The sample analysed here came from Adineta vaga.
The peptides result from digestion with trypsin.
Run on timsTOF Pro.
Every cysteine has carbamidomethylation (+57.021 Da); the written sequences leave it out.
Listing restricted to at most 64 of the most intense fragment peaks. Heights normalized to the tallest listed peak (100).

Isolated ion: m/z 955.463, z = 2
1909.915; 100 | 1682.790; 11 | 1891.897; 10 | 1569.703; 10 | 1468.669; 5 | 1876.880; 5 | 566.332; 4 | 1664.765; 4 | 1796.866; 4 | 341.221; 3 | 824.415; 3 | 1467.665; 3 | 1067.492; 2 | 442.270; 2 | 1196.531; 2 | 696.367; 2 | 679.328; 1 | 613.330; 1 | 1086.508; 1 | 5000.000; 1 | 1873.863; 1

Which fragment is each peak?
566.332 → y4
824.415 → y6 +EE
1067.492 → y8 +QD
1196.531 → y9 +E
1468.669 → y12 +GNT
1569.703 → y13 +T
1682.790 → y14 +L
341.221 → b3 +NLL
442.270 → b4 +T
613.330 → b6 +GN
1086.508 → b10
1664.765 → y14-H2O
696.367 → b7-H2O
1909.915 → p

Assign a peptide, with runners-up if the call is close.
NLLTGNTEQDEEYQKK
Est. probability: 99%
Runners-up: none found